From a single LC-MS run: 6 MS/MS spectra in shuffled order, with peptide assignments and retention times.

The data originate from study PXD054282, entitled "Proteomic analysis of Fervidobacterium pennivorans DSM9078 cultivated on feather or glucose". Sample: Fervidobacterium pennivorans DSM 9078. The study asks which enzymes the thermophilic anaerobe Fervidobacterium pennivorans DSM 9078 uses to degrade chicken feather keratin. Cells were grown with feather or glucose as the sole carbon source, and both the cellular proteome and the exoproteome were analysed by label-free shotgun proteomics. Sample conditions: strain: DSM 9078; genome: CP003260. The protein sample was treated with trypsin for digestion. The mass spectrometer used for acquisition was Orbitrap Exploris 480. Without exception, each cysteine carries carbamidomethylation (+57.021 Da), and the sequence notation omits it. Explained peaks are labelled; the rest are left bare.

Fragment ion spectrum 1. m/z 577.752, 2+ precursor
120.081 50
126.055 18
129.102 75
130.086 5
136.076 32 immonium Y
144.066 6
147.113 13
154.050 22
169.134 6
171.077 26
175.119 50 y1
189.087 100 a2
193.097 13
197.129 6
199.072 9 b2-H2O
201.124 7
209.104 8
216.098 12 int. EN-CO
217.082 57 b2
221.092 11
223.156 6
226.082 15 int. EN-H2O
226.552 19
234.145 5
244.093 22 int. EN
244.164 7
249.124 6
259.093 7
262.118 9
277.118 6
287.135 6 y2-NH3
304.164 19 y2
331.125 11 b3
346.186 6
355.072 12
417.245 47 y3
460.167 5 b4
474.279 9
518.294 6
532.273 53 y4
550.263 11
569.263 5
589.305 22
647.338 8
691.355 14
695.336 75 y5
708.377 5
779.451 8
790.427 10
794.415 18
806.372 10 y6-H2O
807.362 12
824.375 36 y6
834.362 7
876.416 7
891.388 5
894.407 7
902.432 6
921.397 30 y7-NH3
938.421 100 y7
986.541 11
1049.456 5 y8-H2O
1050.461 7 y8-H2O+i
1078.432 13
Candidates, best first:
1. SENEYDIER	almost certain
RT: 27.5 min

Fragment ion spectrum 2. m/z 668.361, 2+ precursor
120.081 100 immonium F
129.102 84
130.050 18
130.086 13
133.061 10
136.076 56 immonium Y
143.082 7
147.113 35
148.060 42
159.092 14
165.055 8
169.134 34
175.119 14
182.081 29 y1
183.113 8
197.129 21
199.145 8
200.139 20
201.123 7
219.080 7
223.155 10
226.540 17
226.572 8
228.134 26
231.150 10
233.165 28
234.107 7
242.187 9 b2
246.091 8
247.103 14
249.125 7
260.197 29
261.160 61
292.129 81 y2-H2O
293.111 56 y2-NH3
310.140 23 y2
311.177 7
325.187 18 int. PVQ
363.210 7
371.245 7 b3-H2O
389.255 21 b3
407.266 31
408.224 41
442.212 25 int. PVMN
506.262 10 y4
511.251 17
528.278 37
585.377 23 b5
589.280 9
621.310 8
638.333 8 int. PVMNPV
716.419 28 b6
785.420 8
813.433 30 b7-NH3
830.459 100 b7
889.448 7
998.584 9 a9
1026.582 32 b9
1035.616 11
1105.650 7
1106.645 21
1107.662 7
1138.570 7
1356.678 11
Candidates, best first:
1. KLFPVMNPVQY	almost certain
RT: 77.4 min

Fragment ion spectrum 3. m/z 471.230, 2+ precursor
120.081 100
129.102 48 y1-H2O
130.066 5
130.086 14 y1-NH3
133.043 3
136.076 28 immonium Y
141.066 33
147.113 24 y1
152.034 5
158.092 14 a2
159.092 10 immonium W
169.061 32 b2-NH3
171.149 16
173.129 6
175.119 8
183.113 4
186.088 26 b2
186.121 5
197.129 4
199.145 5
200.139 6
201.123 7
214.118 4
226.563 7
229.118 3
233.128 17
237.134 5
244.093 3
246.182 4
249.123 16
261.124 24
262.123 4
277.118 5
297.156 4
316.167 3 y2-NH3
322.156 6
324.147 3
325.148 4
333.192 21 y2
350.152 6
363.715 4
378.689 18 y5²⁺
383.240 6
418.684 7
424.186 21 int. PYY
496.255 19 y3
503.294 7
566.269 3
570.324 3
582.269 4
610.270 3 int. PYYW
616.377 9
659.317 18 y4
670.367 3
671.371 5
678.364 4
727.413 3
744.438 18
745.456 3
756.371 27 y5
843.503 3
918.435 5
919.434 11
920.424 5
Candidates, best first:
1. ANPYYWK	almost certain
RT: 40.3 min

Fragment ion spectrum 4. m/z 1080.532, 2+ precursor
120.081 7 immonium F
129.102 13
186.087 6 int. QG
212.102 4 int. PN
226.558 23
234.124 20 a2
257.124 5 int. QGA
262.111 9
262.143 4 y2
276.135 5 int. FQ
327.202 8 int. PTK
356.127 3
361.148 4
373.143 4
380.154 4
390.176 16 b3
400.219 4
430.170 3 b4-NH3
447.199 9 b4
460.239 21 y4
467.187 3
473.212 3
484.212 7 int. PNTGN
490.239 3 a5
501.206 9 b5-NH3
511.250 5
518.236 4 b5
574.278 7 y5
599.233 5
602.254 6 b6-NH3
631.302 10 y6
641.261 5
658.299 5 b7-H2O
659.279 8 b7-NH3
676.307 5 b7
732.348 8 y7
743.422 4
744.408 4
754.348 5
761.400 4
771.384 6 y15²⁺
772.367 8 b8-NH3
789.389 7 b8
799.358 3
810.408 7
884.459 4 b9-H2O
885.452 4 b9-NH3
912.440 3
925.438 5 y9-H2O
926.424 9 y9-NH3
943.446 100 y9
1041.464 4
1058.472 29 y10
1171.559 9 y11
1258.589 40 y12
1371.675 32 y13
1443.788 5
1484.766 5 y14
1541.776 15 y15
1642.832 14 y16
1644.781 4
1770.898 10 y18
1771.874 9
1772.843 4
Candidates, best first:
1. NFQGATGIISIDPNTGNPTKD	almost certain
RT: 71.6 min

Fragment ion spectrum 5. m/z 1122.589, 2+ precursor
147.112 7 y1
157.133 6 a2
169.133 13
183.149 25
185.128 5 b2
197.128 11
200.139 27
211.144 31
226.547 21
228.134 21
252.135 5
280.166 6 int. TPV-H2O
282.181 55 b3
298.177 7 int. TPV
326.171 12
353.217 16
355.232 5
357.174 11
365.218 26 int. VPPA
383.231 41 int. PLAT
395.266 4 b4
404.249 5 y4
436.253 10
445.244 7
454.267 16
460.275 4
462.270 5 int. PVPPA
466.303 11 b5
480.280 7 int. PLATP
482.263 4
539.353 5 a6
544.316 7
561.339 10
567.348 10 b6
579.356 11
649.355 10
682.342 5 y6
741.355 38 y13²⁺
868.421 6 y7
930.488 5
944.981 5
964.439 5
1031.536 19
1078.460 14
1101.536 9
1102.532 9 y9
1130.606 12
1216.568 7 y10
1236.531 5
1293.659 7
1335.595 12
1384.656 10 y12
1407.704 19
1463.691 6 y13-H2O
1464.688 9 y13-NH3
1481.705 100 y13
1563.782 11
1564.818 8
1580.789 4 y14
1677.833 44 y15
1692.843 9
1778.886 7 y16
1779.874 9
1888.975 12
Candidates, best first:
1. AIPLATPVPPANSFWYN[+0.9840]SAVK	highly likely
RT: 93.1 min

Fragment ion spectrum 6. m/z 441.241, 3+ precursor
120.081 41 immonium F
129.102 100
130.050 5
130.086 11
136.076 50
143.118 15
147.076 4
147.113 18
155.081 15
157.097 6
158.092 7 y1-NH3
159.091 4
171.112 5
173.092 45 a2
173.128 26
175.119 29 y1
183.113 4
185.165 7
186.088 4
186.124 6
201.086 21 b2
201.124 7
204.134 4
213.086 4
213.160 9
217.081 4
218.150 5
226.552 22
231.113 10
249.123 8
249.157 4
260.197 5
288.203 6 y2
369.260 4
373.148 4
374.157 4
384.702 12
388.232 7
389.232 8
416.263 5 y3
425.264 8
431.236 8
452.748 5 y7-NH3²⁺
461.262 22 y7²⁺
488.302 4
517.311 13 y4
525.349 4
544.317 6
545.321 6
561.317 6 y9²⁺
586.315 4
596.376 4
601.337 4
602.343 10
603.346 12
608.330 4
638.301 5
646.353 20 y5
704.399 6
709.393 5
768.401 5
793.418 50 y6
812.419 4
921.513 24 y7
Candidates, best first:
1. AETVKFETQLR	almost certain
RT: 36.4 min